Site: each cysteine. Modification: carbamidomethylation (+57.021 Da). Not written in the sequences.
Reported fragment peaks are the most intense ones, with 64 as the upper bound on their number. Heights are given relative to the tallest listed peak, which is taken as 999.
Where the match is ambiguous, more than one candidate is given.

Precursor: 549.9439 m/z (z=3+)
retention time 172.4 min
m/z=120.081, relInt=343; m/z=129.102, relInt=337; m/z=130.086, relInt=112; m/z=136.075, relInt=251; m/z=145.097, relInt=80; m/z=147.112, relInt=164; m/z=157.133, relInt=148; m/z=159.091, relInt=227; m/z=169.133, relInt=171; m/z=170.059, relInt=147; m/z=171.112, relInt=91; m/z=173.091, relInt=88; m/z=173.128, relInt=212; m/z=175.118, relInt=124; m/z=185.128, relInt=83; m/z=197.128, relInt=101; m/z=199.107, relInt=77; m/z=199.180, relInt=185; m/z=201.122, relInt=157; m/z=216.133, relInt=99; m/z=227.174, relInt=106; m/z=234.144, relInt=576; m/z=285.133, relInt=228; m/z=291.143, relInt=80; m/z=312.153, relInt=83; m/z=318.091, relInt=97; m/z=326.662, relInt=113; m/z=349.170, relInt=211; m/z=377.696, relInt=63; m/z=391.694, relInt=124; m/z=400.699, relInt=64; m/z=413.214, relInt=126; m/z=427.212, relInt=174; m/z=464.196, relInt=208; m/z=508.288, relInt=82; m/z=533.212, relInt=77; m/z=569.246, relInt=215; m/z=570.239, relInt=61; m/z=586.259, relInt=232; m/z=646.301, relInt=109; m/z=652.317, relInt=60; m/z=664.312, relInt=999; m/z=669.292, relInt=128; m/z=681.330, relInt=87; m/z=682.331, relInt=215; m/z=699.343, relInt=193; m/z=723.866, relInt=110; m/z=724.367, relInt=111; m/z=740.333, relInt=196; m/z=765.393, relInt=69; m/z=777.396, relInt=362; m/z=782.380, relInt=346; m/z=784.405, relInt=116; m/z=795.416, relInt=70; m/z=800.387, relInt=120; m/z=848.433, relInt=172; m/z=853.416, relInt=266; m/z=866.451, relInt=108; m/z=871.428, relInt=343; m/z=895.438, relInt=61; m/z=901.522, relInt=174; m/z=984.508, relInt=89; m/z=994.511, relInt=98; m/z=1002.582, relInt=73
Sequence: FHTEALTALLSDDSK (90%)
Modifications: none; Molecular formula: C72H114N18O26; Theoretical neutral mass: 1646.8152 Da; Observed mass: 1646.810 Da; Stretches of unproven order: F1-H2, T3-A5, L10-S11
Ion assignments:
m/z=120.081, relInt=343, assignment=imm F; m/z=129.102, relInt=337, assignment=y1-H2O; m/z=130.086, relInt=112, assignment=y1-NH3; m/z=136.075, relInt=251, assignment=unassigned; m/z=145.097, relInt=80, assignment=int. TA-CO; m/z=147.112, relInt=164, assignment=y1; m/z=157.133, relInt=148, assignment=int. AL-CO; m/z=159.091, relInt=227, assignment=unassigned; m/z=169.133, relInt=171, assignment=unassigned; m/z=170.059, relInt=147, assignment=unassigned; m/z=171.112, relInt=91, assignment=unassigned; m/z=173.091, relInt=88, assignment=int. TA; m/z=173.128, relInt=212, assignment=int. LS-CO; m/z=175.118, relInt=124, assignment=unassigned; m/z=185.128, relInt=83, assignment=int. AL; m/z=197.128, relInt=101, assignment=unassigned; m/z=199.107, relInt=77, assignment=unassigned; m/z=199.180, relInt=185, assignment=int. LL-CO; m/z=201.122, relInt=157, assignment=int. LS; m/z=216.133, relInt=99, assignment=y2-H2O; m/z=227.174, relInt=106, assignment=int. LL; m/z=234.144, relInt=576, assignment=y2; m/z=285.133, relInt=228, assignment=b2; m/z=291.143, relInt=80, assignment=unassigned; m/z=312.153, relInt=83, assignment=unassigned; m/z=318.091, relInt=97, assignment=int. SDD; m/z=326.662, relInt=113, assignment=unassigned; m/z=349.170, relInt=211, assignment=y3; m/z=377.696, relInt=63, assignment=unassigned; m/z=391.694, relInt=124, assignment=b7-H2O 2+; m/z=400.699, relInt=64, assignment=b7 2+; m/z=413.214, relInt=126, assignment=unassigned; m/z=427.212, relInt=174, assignment=b8-H2O 2+; m/z=464.196, relInt=208, assignment=y4; m/z=508.288, relInt=82, assignment=unassigned; m/z=533.212, relInt=77, assignment=unassigned; m/z=569.246, relInt=215, assignment=unassigned; m/z=570.239, relInt=61, assignment=unassigned; m/z=586.259, relInt=232, assignment=b5; m/z=646.301, relInt=109, assignment=y6-H2O; m/z=652.317, relInt=60, assignment=unassigned; m/z=664.312, relInt=999, assignment=y6; m/z=669.292, relInt=128, assignment=unassigned; m/z=681.330, relInt=87, assignment=b6-H2O; m/z=682.331, relInt=215, assignment=unassigned; m/z=699.343, relInt=193, assignment=b6; m/z=723.866, relInt=110, assignment=unassigned; m/z=724.367, relInt=111, assignment=unassigned; m/z=740.333, relInt=196, assignment=unassigned; m/z=765.393, relInt=69, assignment=unassigned; m/z=777.396, relInt=362, assignment=y7; m/z=782.380, relInt=346, assignment=b7-H2O; m/z=784.405, relInt=116, assignment=unassigned; m/z=795.416, relInt=70, assignment=unassigned; m/z=800.387, relInt=120, assignment=b7; m/z=848.433, relInt=172, assignment=y8; m/z=853.416, relInt=266, assignment=b8-H2O; m/z=866.451, relInt=108, assignment=unassigned; m/z=871.428, relInt=343, assignment=b8; m/z=895.438, relInt=61, assignment=unassigned; m/z=901.522, relInt=174, assignment=unassigned; m/z=984.508, relInt=89, assignment=b9; m/z=994.511, relInt=98, assignment=unassigned; m/z=1002.582, relInt=73, assignment=unassigned

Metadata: Source species: Homo sapiens. Conditions of this sample: material: glioblastoma cell line cells. Tandem mass spectra were obtained by HCD.